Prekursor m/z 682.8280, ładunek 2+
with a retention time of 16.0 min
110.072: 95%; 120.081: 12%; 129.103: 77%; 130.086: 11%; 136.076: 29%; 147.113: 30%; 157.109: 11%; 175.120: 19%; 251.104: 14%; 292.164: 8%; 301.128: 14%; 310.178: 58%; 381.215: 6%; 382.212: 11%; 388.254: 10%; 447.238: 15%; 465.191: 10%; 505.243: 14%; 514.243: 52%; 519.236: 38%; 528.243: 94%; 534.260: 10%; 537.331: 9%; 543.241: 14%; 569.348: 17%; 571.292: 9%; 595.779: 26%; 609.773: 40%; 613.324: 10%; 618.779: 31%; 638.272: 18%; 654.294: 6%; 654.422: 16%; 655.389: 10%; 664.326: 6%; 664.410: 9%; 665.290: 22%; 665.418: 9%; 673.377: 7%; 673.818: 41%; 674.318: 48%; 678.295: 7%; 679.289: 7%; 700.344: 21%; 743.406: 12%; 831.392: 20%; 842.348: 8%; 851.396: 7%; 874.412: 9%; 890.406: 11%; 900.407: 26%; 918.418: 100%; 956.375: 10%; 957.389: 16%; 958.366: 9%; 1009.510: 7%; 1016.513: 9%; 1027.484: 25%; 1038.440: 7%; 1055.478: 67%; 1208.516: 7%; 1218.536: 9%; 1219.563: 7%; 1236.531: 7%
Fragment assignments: y1 +K (147.113); y2 +Y (310.178); y3 +H (447.238); b5 (700.344); b6 +M (831.392); b7 +S (918.418); b8 +H (1055.478); b8^2+ (528.243); b9 +Y (1218.536); b9^2+ (609.773); y1-18 (129.103); y1-17 (130.086); b7-18 (900.407); b8-17 (1038.440); b8-18^2+ (519.236); a8 (1027.484); prec-18^2+ (673.818); prec-17^2+ (674.318); internal-HY (301.128); imm. H (110.072); imm. Y (136.076)
Assignment: RWVEEMSHYK
Confidence: 99%
Mods: none
Formula: C61H89N17O17S
Calculated monoisotopic mass: 1363.6343 Da
Precursor error: +5.2 ppm
Matched intensity: 62%
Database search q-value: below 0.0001
Source protein: ADP-ribosylglycohydrolase family protein (DVU_3282, Q725Z2)
Location: 85-94
Taxon: Nitratidesulfovibrio vulgaris

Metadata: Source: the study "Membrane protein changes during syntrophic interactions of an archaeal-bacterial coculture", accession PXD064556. Organisms in this study: Nitratidesulfovibrio vulgaris str. Hildenborough and Methanococcus maripaludis S2. Recorded for this sample: material: whole cells; medium: CCMA medium, anaerobic, 37 °C; time: stationary phase. The digest was prepared with trypsin. Instrument = Orbitrap Exploris 480; fragmentation = HCD.